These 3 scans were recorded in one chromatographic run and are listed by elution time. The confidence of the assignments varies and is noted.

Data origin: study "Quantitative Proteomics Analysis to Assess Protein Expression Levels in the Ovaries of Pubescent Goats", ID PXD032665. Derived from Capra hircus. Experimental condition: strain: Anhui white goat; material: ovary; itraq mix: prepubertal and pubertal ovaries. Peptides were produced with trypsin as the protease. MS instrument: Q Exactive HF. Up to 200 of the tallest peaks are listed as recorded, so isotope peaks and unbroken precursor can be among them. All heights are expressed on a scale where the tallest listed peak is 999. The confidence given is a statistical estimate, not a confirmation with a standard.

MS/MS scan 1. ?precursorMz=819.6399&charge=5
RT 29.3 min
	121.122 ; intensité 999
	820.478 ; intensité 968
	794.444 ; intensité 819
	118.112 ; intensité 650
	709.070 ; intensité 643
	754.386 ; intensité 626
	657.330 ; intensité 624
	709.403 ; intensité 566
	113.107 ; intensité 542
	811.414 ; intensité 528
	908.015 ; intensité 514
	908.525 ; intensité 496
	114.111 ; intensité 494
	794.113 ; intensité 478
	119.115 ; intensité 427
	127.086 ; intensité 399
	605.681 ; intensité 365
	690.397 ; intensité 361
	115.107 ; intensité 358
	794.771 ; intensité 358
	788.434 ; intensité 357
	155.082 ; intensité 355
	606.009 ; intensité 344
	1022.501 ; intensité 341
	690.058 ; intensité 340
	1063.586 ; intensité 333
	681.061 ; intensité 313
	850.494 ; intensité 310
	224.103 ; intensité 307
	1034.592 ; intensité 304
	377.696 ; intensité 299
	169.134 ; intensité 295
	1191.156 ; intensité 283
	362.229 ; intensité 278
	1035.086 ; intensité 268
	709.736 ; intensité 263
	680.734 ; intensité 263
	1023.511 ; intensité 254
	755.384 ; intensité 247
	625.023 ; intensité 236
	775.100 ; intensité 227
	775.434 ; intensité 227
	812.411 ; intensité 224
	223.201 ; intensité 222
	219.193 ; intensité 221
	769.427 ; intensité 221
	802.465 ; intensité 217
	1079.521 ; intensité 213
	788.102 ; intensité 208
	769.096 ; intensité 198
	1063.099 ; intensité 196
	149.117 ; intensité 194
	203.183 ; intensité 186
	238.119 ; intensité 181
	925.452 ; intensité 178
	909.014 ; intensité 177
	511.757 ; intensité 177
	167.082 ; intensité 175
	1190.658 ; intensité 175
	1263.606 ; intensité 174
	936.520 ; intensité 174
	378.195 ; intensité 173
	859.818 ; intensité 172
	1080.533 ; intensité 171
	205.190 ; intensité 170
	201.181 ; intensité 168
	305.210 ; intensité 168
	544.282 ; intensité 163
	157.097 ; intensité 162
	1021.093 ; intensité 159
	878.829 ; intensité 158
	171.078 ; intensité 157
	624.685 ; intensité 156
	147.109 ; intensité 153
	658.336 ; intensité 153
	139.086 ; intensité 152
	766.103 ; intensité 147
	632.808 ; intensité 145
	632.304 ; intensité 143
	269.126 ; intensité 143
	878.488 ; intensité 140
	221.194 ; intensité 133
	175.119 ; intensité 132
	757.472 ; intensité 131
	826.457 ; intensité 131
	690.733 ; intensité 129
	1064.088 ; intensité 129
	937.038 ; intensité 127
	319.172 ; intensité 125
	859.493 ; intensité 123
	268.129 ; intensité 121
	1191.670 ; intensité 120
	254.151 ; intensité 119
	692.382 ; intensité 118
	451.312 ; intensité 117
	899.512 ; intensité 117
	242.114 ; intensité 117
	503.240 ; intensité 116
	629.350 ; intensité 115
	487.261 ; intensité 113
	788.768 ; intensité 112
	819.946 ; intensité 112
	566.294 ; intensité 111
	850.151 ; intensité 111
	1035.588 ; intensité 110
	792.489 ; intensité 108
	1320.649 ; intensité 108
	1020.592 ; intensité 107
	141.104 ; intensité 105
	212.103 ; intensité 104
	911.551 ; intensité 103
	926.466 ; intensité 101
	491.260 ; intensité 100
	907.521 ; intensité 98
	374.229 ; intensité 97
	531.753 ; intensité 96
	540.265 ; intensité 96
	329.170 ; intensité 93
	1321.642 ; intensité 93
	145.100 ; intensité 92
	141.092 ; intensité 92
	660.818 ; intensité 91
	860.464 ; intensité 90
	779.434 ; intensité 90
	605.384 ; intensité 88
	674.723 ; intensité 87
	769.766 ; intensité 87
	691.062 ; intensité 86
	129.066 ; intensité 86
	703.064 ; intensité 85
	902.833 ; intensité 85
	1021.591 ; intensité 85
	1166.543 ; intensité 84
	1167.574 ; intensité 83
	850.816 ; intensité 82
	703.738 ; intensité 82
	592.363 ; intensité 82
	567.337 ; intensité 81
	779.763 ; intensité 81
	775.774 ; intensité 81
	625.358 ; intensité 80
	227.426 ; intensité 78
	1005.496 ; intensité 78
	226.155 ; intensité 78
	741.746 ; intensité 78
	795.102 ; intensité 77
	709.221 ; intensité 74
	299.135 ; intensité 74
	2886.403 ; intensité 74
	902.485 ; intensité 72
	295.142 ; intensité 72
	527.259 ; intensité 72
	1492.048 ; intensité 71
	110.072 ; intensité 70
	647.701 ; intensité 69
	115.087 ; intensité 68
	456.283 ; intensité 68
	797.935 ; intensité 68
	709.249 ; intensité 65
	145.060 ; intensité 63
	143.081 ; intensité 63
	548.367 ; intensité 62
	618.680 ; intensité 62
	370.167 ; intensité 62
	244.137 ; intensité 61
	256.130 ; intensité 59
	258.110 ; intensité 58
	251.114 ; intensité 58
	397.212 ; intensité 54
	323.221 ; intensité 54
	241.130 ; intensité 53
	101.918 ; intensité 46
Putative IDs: {"(itraq8)-GTK(itraq8)GP(ox)K(itraq8)GENGPVGP(ox)TGPVGAAGPSGPNGPP(ox)GPAGSR": "doubtful", "(itraq8)-GTK(itraq8)GP(ox)K(itraq8)GENGP(ox)VGPTGPVGAAGPSGPNGPP(ox)GPAGSR": "doubtful", "(itraq8)-GTK(itraq8)GP(ox)K(itraq8)GENGPVGPTGP(ox)VGAAGPSGPNGPP(ox)GPAGSR": "doubtful", "(itraq8)-GTK(itraq8)GPK(itraq8)GENGP(ox)VGP(ox)TGPVGAAGPSGPNGPP(ox)GPAGSR": "doubtful"}
Identified fragments (best match): 121.122 reporter ion, 118.112 reporter ion, 754.386 y8, 657.330 y7, 113.107 reporter ion, 811.414 y9, 114.111 reporter ion, 119.115 reporter ion, 115.107 reporter ion, 1022.501 y11, 224.103 int(GPS-H2O), 377.696 y8^2+, 362.229 b1, 1023.511 y11 isotope, 755.384 y8 isotope, 812.411 y9 isotope, 1079.521 y12, 238.119 int(TGP-H2O), 925.452 y10, 511.757 y11^2+, 1263.606 y14, 378.195 y8^2+ isotope, 1080.533 y12 isotope, 305.210 cleaved tag, 544.282 y6, 658.336 y7 isotope, 632.808 y14^2+ isotope, 632.304 y14^2+, 269.126 int(NGP), 175.119 y1, 319.172 y3, 268.129 int(GPP(ox)), 254.151 int(GPV), 242.114 int(GPS), 503.240 y11-NH3^2+, 487.261 y5, 531.753 y12-NH3^2+, 540.265 y12^2+, 329.170 y7^2+, 660.818 y15^2+, 1166.543 y13, 299.135 int(GPSG), 527.259 y6-NH3, 244.137 y5^2+, 256.130 int(TGP)

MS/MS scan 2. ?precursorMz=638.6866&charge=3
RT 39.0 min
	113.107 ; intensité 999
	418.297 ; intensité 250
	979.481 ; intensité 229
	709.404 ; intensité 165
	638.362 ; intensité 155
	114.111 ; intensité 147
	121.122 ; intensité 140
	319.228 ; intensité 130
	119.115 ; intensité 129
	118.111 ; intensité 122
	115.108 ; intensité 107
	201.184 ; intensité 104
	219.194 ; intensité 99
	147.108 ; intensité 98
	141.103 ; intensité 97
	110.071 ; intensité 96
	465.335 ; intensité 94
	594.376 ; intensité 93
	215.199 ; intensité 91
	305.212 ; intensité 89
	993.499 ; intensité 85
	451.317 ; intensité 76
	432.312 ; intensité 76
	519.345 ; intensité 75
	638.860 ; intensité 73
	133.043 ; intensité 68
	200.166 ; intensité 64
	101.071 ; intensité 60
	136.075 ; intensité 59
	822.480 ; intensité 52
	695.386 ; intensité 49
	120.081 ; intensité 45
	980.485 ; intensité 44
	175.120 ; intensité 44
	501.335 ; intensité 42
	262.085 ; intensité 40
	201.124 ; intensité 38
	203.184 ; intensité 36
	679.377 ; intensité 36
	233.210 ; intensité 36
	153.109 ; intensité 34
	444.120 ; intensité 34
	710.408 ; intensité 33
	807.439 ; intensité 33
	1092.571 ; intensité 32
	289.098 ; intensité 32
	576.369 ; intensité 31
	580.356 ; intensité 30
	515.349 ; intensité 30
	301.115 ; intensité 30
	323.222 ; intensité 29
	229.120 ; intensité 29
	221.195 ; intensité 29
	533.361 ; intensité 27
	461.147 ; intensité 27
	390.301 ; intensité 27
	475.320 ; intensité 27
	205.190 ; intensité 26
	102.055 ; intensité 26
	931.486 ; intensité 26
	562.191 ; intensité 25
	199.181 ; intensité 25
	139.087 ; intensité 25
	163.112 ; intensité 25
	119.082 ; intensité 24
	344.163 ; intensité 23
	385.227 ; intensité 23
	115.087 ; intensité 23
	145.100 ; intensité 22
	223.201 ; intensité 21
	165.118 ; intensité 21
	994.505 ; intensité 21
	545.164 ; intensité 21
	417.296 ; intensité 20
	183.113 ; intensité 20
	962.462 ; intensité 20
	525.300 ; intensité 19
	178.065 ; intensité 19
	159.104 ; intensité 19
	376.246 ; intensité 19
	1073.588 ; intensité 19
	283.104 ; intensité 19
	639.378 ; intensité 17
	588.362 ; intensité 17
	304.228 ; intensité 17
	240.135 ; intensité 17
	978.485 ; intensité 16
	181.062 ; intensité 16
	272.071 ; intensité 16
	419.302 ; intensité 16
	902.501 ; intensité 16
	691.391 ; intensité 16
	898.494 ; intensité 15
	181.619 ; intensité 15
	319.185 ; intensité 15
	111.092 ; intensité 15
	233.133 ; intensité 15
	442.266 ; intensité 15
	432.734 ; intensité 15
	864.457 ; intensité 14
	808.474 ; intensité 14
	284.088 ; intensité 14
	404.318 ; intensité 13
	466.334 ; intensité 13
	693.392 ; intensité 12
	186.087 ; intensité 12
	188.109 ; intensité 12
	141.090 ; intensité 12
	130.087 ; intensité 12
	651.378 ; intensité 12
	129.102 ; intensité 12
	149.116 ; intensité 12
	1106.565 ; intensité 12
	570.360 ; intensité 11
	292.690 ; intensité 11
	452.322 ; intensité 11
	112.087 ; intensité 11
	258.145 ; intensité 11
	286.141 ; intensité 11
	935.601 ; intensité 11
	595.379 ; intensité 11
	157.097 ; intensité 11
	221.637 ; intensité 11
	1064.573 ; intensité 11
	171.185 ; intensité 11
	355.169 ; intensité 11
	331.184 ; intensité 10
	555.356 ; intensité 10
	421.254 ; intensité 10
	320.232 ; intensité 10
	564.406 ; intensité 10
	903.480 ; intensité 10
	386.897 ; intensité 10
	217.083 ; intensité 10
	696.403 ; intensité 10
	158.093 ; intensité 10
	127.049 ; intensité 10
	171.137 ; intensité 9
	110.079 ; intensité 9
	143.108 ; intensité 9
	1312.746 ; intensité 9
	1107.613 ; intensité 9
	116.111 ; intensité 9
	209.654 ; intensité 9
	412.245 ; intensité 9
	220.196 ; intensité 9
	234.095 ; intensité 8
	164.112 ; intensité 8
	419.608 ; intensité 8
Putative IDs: {"(itraq8)-ITC(cam)QGDLLDE(me)K(itraq8)": "fairly confident"}
PTMs: an iTRAQ 8-plex tag on the N-terminus, carbamidomethylation on C3, methylation on E10 and an iTRAQ 8-plex tag on K11 | Calculated monoisotopic mass: 1913.0389 Da | Share of listed intensity explained: 51%
Identified fragments: 113.107 reporter ion, 418.297 b1, 979.481 b6, 709.404 y3, 114.111 reporter ion, 121.122 reporter ion, 119.115 reporter ion, 118.111 reporter ion, 115.108 reporter ion, 594.376 y2, 305.212 cleaved tag, 451.317 y1, 519.345 b2, 133.043 imm(C(cam)), 101.071 imm(Q), 822.480 y4, 980.485 b6 isotope, 501.335 b2-H2O, 679.377 b3, 710.408 y3 isotope, 807.439 b4, 1092.571 b7, 576.369 y2-H2O, 301.115 int(QGD), 461.147 int(C(cam)QGD), 390.301 a1, 962.462 b6-NH3, 419.302 b1 isotope, 691.391 y3-H2O, 864.457 b5, 651.378 a3, 452.322 y1 isotope, 286.141 int(GDL), 595.379 y2 isotope, 1064.573 a7, 1107.613 y7, 116.111 reporter ion

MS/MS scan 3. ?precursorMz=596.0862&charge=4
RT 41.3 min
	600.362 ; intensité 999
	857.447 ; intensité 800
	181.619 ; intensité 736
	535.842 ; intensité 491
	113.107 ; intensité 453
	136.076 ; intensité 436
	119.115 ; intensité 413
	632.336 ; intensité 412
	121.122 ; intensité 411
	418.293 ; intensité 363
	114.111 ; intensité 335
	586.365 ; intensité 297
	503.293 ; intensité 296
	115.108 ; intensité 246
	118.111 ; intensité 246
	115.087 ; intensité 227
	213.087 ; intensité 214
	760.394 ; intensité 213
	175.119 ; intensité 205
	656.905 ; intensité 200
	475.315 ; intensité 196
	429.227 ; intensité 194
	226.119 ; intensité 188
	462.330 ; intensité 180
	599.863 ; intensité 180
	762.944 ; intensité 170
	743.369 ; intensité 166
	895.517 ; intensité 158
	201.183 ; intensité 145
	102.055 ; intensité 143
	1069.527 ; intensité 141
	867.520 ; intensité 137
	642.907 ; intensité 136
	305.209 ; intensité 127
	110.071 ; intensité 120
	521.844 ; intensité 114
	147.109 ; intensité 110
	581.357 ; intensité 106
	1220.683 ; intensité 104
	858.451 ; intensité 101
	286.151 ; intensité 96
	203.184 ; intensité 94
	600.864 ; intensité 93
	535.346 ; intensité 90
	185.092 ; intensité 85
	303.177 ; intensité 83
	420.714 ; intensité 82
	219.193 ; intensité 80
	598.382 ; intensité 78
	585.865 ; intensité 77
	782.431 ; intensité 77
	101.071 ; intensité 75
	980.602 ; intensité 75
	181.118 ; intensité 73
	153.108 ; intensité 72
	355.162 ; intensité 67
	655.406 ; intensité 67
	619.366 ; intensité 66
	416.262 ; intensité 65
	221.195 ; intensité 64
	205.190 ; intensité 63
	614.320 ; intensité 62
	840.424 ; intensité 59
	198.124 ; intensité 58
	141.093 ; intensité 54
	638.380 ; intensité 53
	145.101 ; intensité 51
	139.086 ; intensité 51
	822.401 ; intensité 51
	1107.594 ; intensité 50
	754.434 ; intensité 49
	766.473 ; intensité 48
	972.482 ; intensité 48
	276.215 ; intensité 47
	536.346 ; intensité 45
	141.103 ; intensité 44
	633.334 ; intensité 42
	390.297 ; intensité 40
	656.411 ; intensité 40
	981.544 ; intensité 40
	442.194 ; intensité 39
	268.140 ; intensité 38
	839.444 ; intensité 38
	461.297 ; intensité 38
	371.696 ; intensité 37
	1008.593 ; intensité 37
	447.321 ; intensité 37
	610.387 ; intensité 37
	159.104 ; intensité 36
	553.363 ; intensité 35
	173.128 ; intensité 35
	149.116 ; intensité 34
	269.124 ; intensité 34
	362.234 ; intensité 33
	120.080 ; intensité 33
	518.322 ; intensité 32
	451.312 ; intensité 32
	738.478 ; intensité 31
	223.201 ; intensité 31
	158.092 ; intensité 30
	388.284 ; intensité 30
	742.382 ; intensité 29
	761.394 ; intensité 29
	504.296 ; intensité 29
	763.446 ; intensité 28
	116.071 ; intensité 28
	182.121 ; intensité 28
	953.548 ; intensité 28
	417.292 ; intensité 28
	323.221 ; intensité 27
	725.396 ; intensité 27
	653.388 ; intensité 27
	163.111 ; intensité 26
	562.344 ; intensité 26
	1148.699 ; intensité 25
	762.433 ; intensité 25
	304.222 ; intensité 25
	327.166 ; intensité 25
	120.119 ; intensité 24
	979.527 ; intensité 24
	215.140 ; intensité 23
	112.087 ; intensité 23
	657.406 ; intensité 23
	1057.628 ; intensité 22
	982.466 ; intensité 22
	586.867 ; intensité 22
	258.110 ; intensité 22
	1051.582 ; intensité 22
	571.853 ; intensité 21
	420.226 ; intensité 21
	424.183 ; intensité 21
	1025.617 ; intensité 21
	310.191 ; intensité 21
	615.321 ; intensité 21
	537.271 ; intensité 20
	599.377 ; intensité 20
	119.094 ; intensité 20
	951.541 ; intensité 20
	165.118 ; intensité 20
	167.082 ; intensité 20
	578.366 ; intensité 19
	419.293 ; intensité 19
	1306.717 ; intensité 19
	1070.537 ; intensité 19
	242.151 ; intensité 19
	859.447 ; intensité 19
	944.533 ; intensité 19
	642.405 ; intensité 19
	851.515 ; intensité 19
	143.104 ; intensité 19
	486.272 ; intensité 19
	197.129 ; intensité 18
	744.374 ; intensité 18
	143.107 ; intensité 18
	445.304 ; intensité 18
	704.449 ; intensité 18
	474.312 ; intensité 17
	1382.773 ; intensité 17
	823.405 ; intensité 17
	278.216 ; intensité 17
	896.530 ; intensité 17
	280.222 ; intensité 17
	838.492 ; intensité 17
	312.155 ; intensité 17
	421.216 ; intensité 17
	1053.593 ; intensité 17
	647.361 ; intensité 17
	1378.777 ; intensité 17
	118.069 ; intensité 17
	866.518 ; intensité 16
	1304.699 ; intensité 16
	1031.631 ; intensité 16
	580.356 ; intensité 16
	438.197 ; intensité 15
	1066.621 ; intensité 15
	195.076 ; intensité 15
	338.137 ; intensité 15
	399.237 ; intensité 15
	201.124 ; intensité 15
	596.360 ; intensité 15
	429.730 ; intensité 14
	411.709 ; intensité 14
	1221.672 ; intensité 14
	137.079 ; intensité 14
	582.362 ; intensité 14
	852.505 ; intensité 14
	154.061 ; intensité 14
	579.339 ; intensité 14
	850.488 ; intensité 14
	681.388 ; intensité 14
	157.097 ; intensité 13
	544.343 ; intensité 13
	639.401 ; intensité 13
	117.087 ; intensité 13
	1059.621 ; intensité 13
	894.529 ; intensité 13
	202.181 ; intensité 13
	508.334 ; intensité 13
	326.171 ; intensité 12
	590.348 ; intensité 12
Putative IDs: {"(itraq8)-LYK(itraq8)E(cam)LPDPQESIQR": "tentative"}
Identified fragments: 600.362 b4^2+, 857.447 y7, 113.107 reporter ion, 136.076 imm(Y), 119.115 reporter ion, 632.336 y5, 121.122 reporter ion, 418.293 b1, 114.111 reporter ion, 503.293 y4, 115.108 reporter ion, 118.111 reporter ion, 213.087 int(PD), 760.394 y6, 175.119 y1, 656.905 b5^2+, 429.227 y7^2+, 226.119 int(PQ), 762.944 b7^2+, 743.369 y6-NH3, 895.517 int(YK(itraq8)E(cam)L), 102.055 imm(E), 1069.527 y9, 581.357 b2, 858.451 y7 isotope, 286.151 y2-NH3, 600.864 b4^2+ isotope, 185.092 int(PD-CO), 303.177 y2, 420.714 y7-NH3^2+, 782.431 int(YK(itraq8)E(cam)), 101.071 imm(Q), 355.162 int(PQE), 416.262 y3, 614.320 y5-H2O, 840.424 y7-NH3, 198.124 int(PQ-CO), 754.434 b7-NH3^2+, 972.482 y8, 633.334 y5 isotope, 390.297 a1, 442.194 int(PQES), 839.444 y7-H2O, 371.696 y6-H2O^2+, 553.363 a2, 173.128 int(SI-CO), 158.092 y1-NH3, 742.382 y6-H2O, 761.394 y6 isotope, 504.296 y4 isotope, 763.446 b7^2+ isotope, 120.119 reporter ion, 112.087 imm(R-NH3), 657.406 b5^2+ isotope, 258.110 int(QE), 420.226 y7-H2O^2+, 615.321 y5-H2O isotope, 419.293 b1 isotope, 1070.537 y9 isotope, 242.151 int(IQ), 859.447 y7 2nd isotope, 486.272 y4-NH3, 744.374 y6-NH3 isotope, 421.216 y7-NH3^2+ isotope, 438.197 int(PDPQ), 399.237 y3-NH3, 201.124 int(SI), 429.730 y7^2+ isotope, 137.079 imm(Y) isotope, 582.362 b2 isotope, 326.171 int(LPD)